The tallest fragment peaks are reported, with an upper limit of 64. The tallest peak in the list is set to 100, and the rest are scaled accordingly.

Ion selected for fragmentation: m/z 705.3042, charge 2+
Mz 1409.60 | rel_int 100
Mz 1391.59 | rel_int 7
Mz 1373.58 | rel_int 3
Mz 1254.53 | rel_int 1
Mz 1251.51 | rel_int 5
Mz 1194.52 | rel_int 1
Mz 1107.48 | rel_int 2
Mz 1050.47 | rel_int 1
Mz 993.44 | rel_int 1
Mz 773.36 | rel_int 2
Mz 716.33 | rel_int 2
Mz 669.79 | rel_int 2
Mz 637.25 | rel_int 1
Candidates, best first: {"ASGSGGGYGGGSGKSSH": "90%"}
Modifications: none; Monoisotopic mass: 1408.5967 Da; Explained intensity: 93%; Bond coverage: 9 of 16; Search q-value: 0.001; Cleavage: one end was not made by the enzyme; Order not shown by the fragments: G7-Y8, G10-S16
Annotated peaks: 637.25 -> b8, 669.79 -> y16^2, 716.33 -> y8, 773.36 -> y9, 993.44 -> y11, 1050.47 -> y12, 1107.48 -> y13, 1194.52 -> y14, 1251.51 -> y15, 1254.53 -> b16, 1409.60 -> precursor

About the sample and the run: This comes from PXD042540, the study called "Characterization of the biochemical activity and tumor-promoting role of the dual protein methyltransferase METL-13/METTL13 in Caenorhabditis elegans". The sample comes from Caenorhabditis elegans. The study tests whether the C. elegans METTL13 ortholog METL-13 methylates elongation factor EEF-1A at the N-terminal G2 and at K55, as the human enzyme does. EEF-1A was enriched from wild-type and metl-13(tm6870) mutant worm extracts, and its methylation was measured by LC-MS/MS. Enzymatic digestion was performed using Glu-C.